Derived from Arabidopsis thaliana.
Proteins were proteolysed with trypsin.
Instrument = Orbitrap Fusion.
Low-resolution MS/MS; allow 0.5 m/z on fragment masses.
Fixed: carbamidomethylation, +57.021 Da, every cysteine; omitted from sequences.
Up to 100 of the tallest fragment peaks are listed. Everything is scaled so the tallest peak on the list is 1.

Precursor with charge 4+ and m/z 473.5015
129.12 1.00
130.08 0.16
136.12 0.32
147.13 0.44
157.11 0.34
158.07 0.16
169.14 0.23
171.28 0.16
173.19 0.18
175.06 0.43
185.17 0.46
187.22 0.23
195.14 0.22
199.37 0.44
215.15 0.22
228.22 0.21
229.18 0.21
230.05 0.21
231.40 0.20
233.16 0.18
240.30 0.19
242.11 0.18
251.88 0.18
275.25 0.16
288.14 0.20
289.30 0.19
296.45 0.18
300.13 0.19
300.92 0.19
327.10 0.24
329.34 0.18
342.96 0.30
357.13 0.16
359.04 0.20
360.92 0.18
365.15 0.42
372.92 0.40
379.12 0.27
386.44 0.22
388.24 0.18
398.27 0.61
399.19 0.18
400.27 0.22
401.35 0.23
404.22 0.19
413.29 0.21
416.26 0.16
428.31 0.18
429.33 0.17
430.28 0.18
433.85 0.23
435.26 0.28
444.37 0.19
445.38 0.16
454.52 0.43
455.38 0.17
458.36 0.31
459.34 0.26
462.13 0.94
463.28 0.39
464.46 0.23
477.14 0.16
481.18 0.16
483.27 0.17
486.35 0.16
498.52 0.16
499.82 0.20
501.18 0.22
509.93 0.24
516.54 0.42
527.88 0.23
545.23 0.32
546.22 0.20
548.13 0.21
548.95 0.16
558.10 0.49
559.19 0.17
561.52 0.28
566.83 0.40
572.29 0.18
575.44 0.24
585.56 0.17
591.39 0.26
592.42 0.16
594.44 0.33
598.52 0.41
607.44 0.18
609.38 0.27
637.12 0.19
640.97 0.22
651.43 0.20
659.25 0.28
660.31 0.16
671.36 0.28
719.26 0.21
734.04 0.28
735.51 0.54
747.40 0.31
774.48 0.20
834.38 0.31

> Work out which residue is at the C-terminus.
Lysine [K].

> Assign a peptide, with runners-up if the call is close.
1) KKEDPTSSSATLALPAM[Oxidation]K: 0.99

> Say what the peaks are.
ion	m/z
y_1-H2O or b_2²⁺	129.12
y_1	147.13
y_3	365.15
y_4	462.13
y_4 isotope	463.28
b_4-H2O	483.27
b_4	501.18
y_10²⁺ or b_15³⁺	509.93
b_10²⁺	516.54
b_11²⁺	566.83
y_5	575.44

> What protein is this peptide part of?
Probable transcription factor At1g61730 (At1g61730, Q9SYA9), residues 106 to 123 (not unique: other genes encoding it, 1).

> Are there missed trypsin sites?
2 altogether: after K1 and K2.

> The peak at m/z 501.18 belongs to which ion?
The ion at m/z 501.18 is b_4, corresponding to the first 4 residues (KKED), charge 1+.

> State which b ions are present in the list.
b4, b10 and b11.